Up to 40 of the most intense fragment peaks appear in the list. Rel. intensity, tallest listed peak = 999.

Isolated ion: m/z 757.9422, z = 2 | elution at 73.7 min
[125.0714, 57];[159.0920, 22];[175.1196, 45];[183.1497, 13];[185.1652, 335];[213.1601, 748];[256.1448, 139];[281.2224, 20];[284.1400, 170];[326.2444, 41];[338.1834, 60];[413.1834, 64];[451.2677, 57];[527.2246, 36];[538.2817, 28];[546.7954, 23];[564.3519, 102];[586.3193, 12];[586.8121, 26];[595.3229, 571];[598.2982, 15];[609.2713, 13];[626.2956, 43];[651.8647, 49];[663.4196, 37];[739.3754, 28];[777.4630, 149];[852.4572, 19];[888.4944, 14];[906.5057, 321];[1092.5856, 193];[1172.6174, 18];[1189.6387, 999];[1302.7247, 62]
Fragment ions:
175.1196 → y1
338.1834 → y2
451.2677 → y3
564.3519 → y4
663.4196 → y5
777.4630 → y6
906.5057 → y7
1092.5856 → y8
546.7954 → y8^2
1189.6387 → y9
595.3229 → y9^2
1302.7247 → y10
651.8647 → y10^2
213.1601 → b2
326.2444 → b3
852.4572 → b7
888.4944 → y7-H2O
538.2817 → y8-NH3^2
1172.6174 → y9-NH3
586.3193 → y9-H2O^2
586.8121 → y9-NH3^2
185.1652 → a2
256.1448 → int. PW-CO
284.1400 → int. PW
413.1834 → int. PWE
527.2246 → int. PWEN
626.2956 → int. PWENV
739.3754 → int. PWENVL
159.0920 → imm W
Rank 1: VLIPWENVLIYR
Posterior probability: 99%
Other possibilities: n/a
PTMs: none; Molecular formula: C74H115N17O17; Error: +2.7 ppm; Intensity explained: 97%; Source protein: 4-hydroxyphenylacetate 3-monooxygenase, oxygenase component (hpaB, A0A6L9JNE8); Organism: Photorhabdus laumondii; Residues whose order the peaks leave open: V1-L2

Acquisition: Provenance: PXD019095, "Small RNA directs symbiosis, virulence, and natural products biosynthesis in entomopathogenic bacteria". Source organism: Photorhabdus laumondii. Protein cleavage by trypsin. The instrument used was Q Exactive.